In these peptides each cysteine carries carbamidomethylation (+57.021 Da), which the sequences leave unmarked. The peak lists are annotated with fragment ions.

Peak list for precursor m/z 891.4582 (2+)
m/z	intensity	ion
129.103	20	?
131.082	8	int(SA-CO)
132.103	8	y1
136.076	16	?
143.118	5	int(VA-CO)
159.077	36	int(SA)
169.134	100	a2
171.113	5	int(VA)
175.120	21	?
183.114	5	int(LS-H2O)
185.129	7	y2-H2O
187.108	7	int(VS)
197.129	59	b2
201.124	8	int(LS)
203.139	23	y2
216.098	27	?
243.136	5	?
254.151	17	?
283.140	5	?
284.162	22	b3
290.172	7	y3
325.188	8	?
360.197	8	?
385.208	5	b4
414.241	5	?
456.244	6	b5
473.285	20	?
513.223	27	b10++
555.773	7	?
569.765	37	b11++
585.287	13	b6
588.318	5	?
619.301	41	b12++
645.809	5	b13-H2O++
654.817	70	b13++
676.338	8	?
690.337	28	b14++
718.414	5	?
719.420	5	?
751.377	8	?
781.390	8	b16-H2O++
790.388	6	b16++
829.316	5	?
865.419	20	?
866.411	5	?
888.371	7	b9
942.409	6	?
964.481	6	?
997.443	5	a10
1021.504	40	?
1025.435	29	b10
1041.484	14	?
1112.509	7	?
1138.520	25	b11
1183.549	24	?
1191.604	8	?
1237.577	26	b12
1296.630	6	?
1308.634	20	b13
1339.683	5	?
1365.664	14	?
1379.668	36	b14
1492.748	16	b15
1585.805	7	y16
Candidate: PVSTAEMGDHIVAALSAL, 99%
Modified residues: none; Monoisotopic mass: 1780.9029 Da; Mass error: -0.6 ppm; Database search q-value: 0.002; Protein match: 3-isopropylmalate dehydrogenase (leuB, A1AZ60); Protein's organism: Paracoccus denitrificans

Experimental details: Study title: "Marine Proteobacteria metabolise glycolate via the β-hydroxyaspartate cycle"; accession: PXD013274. The sample was obtained from Paracoccus denitrificans PD1222. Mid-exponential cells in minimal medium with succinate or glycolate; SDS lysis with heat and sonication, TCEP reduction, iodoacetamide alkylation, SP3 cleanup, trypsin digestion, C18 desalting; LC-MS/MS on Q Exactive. Conditions of this sample: strain: PD1222; material: cells; time: mid-exponential phase; extract: SDS lysate, tryptic peptides (SP3). Peptides were produced with trypsin as the protease. Which instrument? Q Exactive.